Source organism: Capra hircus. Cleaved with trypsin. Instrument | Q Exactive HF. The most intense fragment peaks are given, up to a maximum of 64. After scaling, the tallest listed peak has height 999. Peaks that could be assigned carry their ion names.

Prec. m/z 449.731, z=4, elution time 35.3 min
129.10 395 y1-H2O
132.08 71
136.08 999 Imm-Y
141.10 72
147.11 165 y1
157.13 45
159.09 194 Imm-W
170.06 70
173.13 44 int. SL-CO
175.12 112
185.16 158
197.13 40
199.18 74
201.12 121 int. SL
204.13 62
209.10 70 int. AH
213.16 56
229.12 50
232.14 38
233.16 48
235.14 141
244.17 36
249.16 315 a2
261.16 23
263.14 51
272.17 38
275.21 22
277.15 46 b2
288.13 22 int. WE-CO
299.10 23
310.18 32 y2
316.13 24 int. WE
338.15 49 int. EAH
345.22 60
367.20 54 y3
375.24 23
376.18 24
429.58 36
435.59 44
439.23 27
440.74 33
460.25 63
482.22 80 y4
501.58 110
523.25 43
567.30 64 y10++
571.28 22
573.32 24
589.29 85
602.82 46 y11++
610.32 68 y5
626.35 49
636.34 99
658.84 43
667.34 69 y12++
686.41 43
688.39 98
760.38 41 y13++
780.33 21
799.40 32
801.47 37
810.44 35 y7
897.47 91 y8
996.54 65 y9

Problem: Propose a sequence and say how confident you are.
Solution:
1. YLWEAHVSSLKDGYK 99%